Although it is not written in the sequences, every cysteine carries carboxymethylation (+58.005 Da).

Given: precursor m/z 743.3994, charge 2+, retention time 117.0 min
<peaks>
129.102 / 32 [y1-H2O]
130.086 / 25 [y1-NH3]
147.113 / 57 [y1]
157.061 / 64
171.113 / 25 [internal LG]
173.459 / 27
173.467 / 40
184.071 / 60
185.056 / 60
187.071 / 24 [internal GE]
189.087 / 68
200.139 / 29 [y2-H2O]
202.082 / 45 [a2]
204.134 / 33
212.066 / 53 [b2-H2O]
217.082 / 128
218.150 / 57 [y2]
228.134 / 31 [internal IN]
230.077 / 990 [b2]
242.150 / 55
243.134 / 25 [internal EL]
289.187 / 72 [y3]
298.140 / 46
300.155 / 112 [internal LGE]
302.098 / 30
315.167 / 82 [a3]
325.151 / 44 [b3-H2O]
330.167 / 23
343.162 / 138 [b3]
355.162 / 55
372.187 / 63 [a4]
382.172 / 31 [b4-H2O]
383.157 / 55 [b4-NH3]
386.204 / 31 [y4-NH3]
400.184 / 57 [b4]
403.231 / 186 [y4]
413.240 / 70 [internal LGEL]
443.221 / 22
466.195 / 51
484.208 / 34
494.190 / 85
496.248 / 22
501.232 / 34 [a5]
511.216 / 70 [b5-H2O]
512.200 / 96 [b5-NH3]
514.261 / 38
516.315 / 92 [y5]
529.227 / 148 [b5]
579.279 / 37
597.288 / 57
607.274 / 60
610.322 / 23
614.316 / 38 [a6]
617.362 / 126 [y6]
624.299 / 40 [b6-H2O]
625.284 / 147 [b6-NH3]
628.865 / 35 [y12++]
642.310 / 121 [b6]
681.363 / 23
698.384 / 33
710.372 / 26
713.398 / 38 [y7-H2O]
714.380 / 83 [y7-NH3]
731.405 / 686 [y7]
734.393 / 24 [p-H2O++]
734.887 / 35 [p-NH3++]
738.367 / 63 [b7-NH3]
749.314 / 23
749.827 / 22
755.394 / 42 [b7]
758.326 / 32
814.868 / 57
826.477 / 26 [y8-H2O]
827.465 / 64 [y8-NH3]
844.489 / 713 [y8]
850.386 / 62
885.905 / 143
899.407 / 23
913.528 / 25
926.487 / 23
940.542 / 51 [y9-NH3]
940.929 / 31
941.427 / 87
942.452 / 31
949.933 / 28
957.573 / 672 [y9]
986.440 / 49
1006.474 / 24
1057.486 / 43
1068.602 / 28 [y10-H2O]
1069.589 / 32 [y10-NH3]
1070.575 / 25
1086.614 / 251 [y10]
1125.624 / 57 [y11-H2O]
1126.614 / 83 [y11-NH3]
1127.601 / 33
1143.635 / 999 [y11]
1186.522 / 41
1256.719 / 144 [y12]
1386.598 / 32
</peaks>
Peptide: NN[Deamidated]LGELINTLNAAK (prob. 75%); N[Deamidated]NLGELINTLNAAK (prob. 20%)
These differ only in where the modification sits.

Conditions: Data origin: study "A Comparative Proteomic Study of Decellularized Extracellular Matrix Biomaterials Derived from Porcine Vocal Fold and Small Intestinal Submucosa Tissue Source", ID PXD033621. Origin (species): Sus scrofa. The sample: material: vocal fold; treatment: native (not decellularized). The protease here was trypsin. Source instrument: Orbitrap Fusion.